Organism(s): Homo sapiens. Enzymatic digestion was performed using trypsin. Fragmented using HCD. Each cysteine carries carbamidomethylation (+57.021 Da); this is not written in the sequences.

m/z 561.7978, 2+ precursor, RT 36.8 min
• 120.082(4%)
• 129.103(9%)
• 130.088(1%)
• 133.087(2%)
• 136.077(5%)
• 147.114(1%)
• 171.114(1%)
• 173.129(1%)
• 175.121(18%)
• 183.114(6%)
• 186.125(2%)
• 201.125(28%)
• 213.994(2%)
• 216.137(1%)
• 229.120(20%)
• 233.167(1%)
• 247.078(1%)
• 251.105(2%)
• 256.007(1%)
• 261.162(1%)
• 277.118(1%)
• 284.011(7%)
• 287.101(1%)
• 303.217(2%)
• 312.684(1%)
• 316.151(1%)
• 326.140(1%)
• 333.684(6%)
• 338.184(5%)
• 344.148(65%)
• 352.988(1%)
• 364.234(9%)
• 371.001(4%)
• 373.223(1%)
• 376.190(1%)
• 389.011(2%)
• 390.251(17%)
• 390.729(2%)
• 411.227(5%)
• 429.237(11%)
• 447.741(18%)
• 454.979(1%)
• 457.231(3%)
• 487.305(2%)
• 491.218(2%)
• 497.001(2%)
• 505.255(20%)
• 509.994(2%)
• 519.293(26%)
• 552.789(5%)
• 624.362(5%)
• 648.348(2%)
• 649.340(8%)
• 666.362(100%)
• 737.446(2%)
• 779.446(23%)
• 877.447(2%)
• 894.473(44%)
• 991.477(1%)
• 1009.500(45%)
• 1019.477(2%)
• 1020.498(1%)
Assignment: IDDIFESKR, probability 0.99
Modifications: none | Molecular formula: C49H79N13O17 | Calculated mass: 1121.5717 Da | Share of listed intensity explained: 84% | Bonds covered: 8 of 8 | Source protein: DENN domain-containing protein 2C (DENND2C, Q68D51) | Protein positions: 414-422 | Species: Homo sapiens | Measured neutral mass: 1121.581 Da | Order not shown by the fragments: none
Fragment assignments:
120.082	Imm-F
175.121	y1
201.125	a2
216.137	internal SK
229.120	b2
233.167	internal IF-28
261.162	internal IF
277.118	internal FE
303.217	y2
316.151	a3
326.140	b3-18
333.684	y5(2+)
344.148	b3
373.223	y3-17
376.190	internal DIF
390.251	y3
429.237	a4
447.741	y7(2+)
457.231	b4
491.218	internal DDIF
505.255	y8(2+)
519.293	y4
552.789	precursor-18(2+)
648.348	y5-18
649.340	y5-17
666.362	y5
779.446	y6
877.447	y7-17
894.473	y7
1009.500	y8